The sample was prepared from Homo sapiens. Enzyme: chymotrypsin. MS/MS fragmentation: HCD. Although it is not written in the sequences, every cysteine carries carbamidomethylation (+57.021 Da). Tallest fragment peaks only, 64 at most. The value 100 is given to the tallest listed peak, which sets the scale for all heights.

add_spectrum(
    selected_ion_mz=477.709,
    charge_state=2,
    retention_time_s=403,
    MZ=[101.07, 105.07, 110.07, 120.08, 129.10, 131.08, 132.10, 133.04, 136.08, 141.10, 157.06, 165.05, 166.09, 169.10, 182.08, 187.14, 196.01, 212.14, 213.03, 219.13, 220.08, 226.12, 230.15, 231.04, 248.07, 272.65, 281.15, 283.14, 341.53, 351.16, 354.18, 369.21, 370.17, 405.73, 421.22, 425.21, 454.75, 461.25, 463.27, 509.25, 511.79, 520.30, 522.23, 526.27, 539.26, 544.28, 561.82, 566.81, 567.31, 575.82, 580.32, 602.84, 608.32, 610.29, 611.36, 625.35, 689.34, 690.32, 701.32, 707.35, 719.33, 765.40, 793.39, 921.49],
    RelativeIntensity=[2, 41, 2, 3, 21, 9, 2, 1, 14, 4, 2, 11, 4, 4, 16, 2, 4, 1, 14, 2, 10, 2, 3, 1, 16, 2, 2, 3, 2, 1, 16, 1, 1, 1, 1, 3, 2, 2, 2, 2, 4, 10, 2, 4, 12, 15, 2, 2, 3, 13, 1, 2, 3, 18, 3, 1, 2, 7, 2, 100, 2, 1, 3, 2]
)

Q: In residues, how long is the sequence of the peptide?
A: The peptide has 8 residues.

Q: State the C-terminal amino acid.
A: Y (tyrosine).

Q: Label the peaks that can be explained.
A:
y1 182.08
y3 425.21
y4 539.26
y5 610.29
y6 707.35
y6²⁺ 354.18
b2 248.07
y4-NH3 522.23
y6-H2O 689.34
y6-NH3 690.32
a2 220.08
internal PA-CO 141.10
internal PA 169.10
internal PAN 283.14
internal PANS 370.17
internal PANSR 526.27
C(cam) immonium 133.04
Y immonium 136.08

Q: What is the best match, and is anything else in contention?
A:
  SCPANSRY 0.99

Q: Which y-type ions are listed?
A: y1, y3, y4, y5 and y6.